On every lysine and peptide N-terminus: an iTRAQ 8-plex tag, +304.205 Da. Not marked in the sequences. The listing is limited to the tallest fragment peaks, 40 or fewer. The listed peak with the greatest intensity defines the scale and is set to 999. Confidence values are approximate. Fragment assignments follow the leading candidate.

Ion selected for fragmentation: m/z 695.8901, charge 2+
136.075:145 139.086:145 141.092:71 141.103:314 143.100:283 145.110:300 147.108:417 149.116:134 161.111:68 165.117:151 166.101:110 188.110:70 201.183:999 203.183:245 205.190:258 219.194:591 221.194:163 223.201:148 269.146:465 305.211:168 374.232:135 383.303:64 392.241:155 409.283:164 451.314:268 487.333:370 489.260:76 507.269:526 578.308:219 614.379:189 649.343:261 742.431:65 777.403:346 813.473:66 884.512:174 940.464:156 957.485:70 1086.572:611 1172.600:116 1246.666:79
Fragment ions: 136.075 -> Imm-Y; 305.211 -> tag ion; 392.241 -> b1; 451.314 -> y1; 489.260 -> b2-H2O; 507.269 -> b2; 578.308 -> b3; 614.379 -> y2; 649.343 -> b4; 742.431 -> y3; 777.403 -> b5; 813.473 -> y4; 884.512 -> y5; 940.464 -> b6
Peptide: SDAAQYK
Posterior probability: 99%
Other candidates: n/a
Modified residues: only the fixed ones
Formula: C47[13C]14H99N15[15N]2O19
Calculated monoisotopic mass: 1389.7714 Da
Backbone bonds with an ion: 6 of 6
Protein match: Sodium/potassium-transporting ATPase subunit beta (A0A3Q1F2J2)
Residues: 96-102
Measured neutral mass: 1389.766 Da

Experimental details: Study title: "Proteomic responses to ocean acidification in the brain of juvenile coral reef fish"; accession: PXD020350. The material is from Acanthochromis polyacanthus. Recorded for this sample: material: whole brain; time: juvenile, 5 weeks old; extract: protein, tryptic peptides, SCX fractionated; mixed channels: control and elevated CO2 (short-term, long-term, inter-generational) for sensitive and tolerant parental phenotypes. Proteins were cut into peptides with trypsin. Tandem mass spectra were obtained on Q Exactive HF.